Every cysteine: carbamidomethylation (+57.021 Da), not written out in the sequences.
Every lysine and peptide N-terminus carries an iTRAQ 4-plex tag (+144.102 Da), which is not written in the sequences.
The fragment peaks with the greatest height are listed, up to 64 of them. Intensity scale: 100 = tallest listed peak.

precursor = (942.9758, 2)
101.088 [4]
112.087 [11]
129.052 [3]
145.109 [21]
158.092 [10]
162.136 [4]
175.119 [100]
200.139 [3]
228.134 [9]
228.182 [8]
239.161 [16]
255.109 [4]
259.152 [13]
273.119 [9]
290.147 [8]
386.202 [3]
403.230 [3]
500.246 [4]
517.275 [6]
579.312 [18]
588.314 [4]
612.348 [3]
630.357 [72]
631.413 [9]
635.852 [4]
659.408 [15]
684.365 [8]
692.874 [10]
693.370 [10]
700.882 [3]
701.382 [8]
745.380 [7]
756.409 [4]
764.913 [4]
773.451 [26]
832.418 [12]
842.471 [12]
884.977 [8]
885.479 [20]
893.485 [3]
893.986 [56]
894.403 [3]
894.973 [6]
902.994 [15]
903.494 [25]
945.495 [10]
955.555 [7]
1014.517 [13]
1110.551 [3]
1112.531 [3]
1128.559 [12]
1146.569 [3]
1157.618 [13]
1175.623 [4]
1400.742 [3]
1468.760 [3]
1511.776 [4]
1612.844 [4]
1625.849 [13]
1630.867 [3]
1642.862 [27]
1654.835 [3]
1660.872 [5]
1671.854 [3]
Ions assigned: 175.119 -> y1; 290.147 -> y2; 403.230 -> y3; 517.275 -> y4; 630.357 -> y5; 745.380 -> y6; 832.418 -> y7; 945.495 -> y8; 259.152 -> b1; 659.408 -> b3; 773.451 -> b4; 158.092 -> y1-NH3; 273.119 -> y2-NH3; 386.202 -> y3-NH3; 500.246 -> y4-NH3; 612.348 -> y5-H2O; 1014.517 -> y9-H3PO4; 1128.559 -> y10-H3PO4; 700.882 -> y11-H3PO4 2+; 764.913 -> y12-H3PO4 2+; 842.471 -> b5-H3PO4; 955.555 -> b6-H3PO4; 1157.618 -> b8-H3PO4; 579.312 -> b8-H3PO4 2+; 635.852 -> b9-H3PO4 2+; 692.874 -> b10-H3PO4 2+; 1612.844 -> b12-H3PO4; 631.413 -> a3; 893.986 -> precursor-H3PO4 2+; 200.139 -> LN-CO internal; 228.134 -> LN internal; 112.087 -> immonium R-NH3; 145.109 -> tag ion; 693.370 -> b10-H3PO4 2+ 13C
Best match: NQKNS(ph)LSDLNIDR, 99%
Formula: C69[13C]6H130N23[15N]2O29P; Theoretical neutral mass: 1883.9346 Da; Error: +1.3 ppm; Cleavages seen: 11 of 12; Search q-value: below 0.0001; Source protein: Rho GTPase-activating protein 35 (Arhgap35, Q91YM2); Organism: Mus musculus; Neutral mass: 1883.937 Da; Residues the ladder does not order: Q2-K3

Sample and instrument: The sample originates from Mus musculus. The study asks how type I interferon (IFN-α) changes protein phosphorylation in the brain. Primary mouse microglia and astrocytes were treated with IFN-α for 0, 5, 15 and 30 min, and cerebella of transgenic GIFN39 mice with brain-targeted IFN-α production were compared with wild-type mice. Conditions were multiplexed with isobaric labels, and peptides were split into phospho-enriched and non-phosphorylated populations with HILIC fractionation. Experimental condition: material: primary astrocytes; extract: singly phosphorylated peptides; fraction: 2. Protease: trypsin. The instrument used was Q Exactive.